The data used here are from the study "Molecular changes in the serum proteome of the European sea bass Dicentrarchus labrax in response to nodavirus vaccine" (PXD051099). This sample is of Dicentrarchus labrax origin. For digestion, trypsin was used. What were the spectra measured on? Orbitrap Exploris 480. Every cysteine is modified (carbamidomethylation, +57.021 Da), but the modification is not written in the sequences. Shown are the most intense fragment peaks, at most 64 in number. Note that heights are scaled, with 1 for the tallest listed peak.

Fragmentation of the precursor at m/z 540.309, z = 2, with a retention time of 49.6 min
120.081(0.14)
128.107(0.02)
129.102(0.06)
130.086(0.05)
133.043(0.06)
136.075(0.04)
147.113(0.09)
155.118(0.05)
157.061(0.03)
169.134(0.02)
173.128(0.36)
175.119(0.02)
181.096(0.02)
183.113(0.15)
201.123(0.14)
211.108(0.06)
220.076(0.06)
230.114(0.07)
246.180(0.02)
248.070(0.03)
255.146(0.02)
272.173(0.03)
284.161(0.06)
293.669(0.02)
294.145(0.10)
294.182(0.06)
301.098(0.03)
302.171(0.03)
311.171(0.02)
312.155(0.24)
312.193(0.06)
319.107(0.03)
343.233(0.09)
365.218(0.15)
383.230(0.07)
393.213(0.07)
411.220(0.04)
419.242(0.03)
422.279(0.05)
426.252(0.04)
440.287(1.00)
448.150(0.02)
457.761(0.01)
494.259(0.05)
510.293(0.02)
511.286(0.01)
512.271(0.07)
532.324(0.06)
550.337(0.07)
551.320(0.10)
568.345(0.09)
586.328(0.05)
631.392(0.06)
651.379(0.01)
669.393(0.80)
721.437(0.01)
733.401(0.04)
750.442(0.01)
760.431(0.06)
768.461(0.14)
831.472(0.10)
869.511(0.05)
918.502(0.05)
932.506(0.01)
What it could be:
1) [Gln->pyro-Glu]-QTVSLQPVPK, likely
2) [Gln->pyro-Glu]-QVTSLQPVPK, unlikely
The peaks leave doubt about the order of one residue pair.
Observed mass: 1078.603 Da
Peak identities under the best match: [(440.287, "y4"), (312.155, "b3"), (768.461, "y7"), (551.320, "y5-NH3"), (294.145, "b3-H2O"), (343.233, "y3"), (147.113, "y1"), (568.345, "y5"), (512.271, "b5"), (284.161, "a3"), (129.102, "y1-H2O"), (294.182, "int PVP"), (422.279, "y4-H2O"), (130.086, "y1-NH3"), (494.259, "b5-H2O")]
Apparently also in the isolation window: CSAEVLFPR, 2+, precursor 539.77. Ions: y1 175.119, b2 248.070, y2 272.173, b3 319.107, y3 419.242, b4 448.150, y4 532.324, y5 631.392, y6 760.431, y7 831.472, y8 918.502